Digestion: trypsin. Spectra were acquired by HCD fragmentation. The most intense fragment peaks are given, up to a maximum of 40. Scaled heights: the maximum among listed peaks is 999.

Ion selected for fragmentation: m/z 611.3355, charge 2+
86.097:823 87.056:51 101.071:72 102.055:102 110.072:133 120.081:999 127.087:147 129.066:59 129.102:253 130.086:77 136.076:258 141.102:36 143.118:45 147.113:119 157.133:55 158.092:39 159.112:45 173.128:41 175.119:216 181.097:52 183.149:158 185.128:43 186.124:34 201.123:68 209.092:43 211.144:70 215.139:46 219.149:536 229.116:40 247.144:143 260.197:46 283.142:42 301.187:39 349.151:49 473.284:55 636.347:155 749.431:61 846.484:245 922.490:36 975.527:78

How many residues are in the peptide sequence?
The peptide is 10 residues long.

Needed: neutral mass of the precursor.
Taking the proton mass 1.00728 off the m/z and then multiplying by 2 gives 1220.656 Da.

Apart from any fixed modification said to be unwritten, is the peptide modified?
None to report.

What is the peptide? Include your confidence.
FVEPIYNAIR 99%

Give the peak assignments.
86.097: imm L/I | 87.056: imm N | 102.055: imm E | 120.081: imm F | 136.076: imm Y | 157.133: int. AI-CO | 158.092: y(1)-NH3 | 175.119: y(1) | 183.149: int. PI-CO | 185.128: int. AI | 211.144: int. PI | 219.149: a(2) | 247.144: b(2) | 349.151: int. YNA | 473.284: y(4) | 636.347: y(5) | 749.431: y(6) | 846.484: y(7) | 975.527: y(8)